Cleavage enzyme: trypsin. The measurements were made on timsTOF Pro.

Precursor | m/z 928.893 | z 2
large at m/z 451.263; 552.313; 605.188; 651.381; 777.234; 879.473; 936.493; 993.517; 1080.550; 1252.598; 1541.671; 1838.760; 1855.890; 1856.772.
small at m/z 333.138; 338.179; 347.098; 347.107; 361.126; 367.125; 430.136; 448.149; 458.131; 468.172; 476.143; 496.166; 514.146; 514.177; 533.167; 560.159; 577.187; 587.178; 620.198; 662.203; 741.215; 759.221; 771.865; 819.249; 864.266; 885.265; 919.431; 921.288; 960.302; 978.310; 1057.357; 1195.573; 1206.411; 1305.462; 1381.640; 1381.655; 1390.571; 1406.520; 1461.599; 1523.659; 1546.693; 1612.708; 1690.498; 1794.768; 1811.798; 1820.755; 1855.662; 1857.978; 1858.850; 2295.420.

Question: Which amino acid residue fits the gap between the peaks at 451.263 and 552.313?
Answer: Difference 101.050, in line with threonine (T) (residue mass 101.048).

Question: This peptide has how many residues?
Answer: Residues: 17.

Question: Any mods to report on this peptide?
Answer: Yes, the peptide carries carbamidomethylation on C4.

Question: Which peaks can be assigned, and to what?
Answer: y2 (338.179), y3 (451.263), y4 (552.313), y5 (651.381), y7 (879.473), y8 (936.493), y9 (993.517), y10 (1080.550), y11 (1195.573), y12 (1252.598), y13 (1381.640), y14 (1541.671), y15 (1612.708), b4 (476.143), b5 (605.188), b6 (662.203), b7 (777.234), b8 (864.266), b9 (921.288), b10 (978.310), b12 (1206.411), b13 (1305.462), b14 (1406.520), y14-H2O (1523.659), b4-H2O (458.131), b5-H2O (587.178), b7-H2O (759.221), b10-H2O (960.302), b11-H2O (1057.357), a4 (448.149), a5 (577.187), precursor (1856.772), int(DAC(+57.02)) (347.098)

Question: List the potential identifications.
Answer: {"EDAC(+57.02)EGDSGGPMVTLYR": "secure, 99%"}